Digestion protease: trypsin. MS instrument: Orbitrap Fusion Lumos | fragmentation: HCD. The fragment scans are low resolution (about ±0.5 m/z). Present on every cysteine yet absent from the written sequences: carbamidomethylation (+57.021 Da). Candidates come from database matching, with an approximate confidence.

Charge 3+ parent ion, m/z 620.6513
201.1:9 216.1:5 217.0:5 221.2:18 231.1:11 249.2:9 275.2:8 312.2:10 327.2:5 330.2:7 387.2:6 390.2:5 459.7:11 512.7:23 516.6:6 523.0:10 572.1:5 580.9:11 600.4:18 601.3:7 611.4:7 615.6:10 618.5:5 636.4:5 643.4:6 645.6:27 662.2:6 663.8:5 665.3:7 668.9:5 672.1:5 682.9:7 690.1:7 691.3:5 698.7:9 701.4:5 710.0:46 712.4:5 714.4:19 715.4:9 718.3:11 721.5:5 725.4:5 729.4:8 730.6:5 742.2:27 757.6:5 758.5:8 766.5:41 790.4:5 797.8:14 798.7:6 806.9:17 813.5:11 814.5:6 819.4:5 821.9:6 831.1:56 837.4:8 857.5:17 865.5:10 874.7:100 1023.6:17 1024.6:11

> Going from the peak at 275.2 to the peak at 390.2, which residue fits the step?
The spacing of 115.0 matches aspartate (D), whose residue mass is 115.0.

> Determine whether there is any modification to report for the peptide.
No.

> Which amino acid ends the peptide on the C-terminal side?
Lysine, K.

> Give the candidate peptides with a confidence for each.
1) FTESQEDPLVNPIDKK (confident, 99%)

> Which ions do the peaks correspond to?
221.2 -> a2 | 231.1 -> b2-H2O | 249.2 -> b2 | 275.2 -> y2 | 390.2 -> y3 | 512.7 -> y9^2 | 600.4 -> y5 | 601.3 -> y5 iso1 | 698.7 -> y12^2 | 714.4 -> y6 | 715.4 -> y6 iso1 | 742.2 -> y13^2 | 813.5 -> y7 | 814.5 -> y7 iso1 | 819.4 -> b7-H2O | 837.4 -> b7 | 1023.6 -> y9 | 1024.6 -> y9 iso1

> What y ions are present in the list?
y2, y3, y5, y6, y7, y9, y12 and y13.

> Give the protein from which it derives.
G protein gamma domain-containing protein (gpc-2, G5ECT6), residues 34 to 49.